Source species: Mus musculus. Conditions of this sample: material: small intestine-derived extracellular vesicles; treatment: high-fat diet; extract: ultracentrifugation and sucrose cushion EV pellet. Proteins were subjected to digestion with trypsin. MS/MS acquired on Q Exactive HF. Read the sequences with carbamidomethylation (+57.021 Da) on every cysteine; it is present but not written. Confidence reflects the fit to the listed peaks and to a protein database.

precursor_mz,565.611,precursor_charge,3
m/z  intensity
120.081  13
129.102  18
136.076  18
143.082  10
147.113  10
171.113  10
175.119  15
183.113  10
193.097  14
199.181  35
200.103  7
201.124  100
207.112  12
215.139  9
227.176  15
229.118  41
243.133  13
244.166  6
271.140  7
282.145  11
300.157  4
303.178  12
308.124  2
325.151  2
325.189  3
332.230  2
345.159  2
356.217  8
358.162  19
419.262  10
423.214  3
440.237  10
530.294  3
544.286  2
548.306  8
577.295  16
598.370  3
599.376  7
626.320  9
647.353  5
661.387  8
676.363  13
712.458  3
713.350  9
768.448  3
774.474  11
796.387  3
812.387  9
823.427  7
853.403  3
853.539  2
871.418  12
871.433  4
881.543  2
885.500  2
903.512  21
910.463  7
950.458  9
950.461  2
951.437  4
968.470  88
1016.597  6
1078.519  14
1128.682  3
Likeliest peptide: DLEVAAQPGTSWHGAR
Match confidence: very high, 99%
Not ruled out: none
Mods: none; Calculated monoisotopic mass: 1693.8172 Da; Intensity explained: 56%; Source protein: Collagen alpha-4(VI) chain (Col6a4, A2AX52); Residues: 2011-2026; Protein's organism: Mus musculus; Neutral mass: 1693.811 Da; Residues the ladder does not order: D1-L2, V4-Q7, G9-T10, G14-A15
What each peak is: 175.119 y1, 303.178 y3, 440.237 y4, 626.320 y5, 713.350 y6, 871.418 y8, 968.470 y9, 229.118 b2, 358.162 b3, 423.214 y4-NH3, 796.387 y7-H2O, 853.403 y8-H2O, 950.458 y9-H2O, 951.437 y9-NH3, 1078.519 y10-H2O, 201.124 a2, 143.082 internal AA, 171.113 internal VA, 200.103 internal AQ, 215.139 internal LE-CO, 243.133 internal LE, 271.140 internal AAQ, 282.145 internal EVA-H2O, 300.157 internal EVA